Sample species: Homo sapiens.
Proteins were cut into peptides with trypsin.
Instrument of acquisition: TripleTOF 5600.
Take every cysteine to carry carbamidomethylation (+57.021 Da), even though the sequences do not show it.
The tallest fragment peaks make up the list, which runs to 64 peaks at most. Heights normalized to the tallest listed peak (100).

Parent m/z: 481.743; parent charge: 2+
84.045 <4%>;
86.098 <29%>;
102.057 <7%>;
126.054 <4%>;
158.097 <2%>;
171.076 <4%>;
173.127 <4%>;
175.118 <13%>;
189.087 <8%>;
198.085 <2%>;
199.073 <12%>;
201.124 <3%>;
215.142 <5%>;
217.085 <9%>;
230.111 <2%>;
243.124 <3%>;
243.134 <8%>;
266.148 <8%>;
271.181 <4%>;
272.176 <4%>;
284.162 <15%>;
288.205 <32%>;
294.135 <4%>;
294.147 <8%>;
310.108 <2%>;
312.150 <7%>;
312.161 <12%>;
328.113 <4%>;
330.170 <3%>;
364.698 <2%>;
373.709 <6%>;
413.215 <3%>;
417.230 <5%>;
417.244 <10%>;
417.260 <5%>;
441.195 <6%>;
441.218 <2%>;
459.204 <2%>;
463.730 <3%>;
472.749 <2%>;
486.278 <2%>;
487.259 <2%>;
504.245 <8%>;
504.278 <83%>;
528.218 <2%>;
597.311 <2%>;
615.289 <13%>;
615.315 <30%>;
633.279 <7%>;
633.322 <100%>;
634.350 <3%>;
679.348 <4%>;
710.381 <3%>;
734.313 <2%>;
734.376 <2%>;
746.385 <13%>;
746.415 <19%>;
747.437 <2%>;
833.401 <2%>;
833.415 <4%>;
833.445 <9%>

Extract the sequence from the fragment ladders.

The precursor at m/z 481.743 with charge 2+ has a neutral mass of 961.471 Da.

The y ions, taken from the C-terminus, build up from water plus a proton (19.018):
y1 175.118: +156.100 = R
y2 288.205: +113.087 = L/I
y3 417.244: +129.039 = E
y4 504.278: +87.034 = S
y5 633.322: +129.044 = E
y6 746.415: +113.093 = L/I
y7 833.445: +87.030 = S
Spacing between the final y ion and MH+: 129.03 = E

b series read N-terminus first; origin at a proton (1.007):
b2 217.085: +216.078 = a gap consistent with D + T, or E + S
b3 330.170: +113.085 = L/I
b4 459.204: +129.034 = E

Peptide matched to the spectrum: ESIESEIR, computed mass 961.472 Da. These steps cannot tell L from I.

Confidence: near certain, 99%
Assigned peaks: 84.045 immonium E-18, 86.098 immonium L/I, 102.057 a1, 158.097 y1-17, 175.118 y1, 189.087 a2, 199.073 b2-18, 201.124 int(SI), 215.142 int(IE-28), 217.085 b2, 243.134 int(IE), 271.181 y2-17, 288.205 y2, 312.150 b3-18, 330.170 b3, 364.698 y6-18^2, 373.709 y6^2, 417.230 y7^2, 417.244 y3, 441.195 b4-18, 459.204 b4, 472.749 precursor-18^2, 486.278 y4-18, 487.259 y4-17, 504.278 y4, 615.315 y5-18, 633.322 y5, 746.415 y6, 833.445 y7